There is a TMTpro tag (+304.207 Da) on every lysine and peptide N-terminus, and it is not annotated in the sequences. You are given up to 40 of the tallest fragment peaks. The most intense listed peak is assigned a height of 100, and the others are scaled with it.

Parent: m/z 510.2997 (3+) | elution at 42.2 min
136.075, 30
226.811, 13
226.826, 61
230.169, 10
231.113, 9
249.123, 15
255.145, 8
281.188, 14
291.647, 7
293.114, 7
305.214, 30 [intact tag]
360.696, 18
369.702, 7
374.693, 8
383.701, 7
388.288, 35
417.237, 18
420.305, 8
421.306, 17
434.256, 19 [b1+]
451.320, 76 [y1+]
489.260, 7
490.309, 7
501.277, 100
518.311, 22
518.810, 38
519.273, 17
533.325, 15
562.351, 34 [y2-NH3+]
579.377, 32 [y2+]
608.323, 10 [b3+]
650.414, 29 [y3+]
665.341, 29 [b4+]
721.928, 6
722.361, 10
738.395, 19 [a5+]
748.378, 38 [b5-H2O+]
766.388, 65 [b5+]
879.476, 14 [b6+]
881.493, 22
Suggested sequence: ESSGTLAQK, confident, 99%
PTMs: only the fixed ones
Chemical formula: C53[13C]14H115N13[15N]4O22
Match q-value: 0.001
Protein match: Uncharacterized protein (Bd3599, Q6MHF0)
Position in protein: 90-98
Measured neutral mass: 1527.877 Da
Order not shown by the fragments: none

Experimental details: The material is from Bdellovibrio bacteriovorus HD100. The sample: strain: HD100 and K-12 MG1655; material: cell pellet; genotype: wild type; medium: Ca/HEPES buffer. Enzymatic digestion was performed using trypsin. Instrument for these spectra: Orbitrap Fusion Lumos.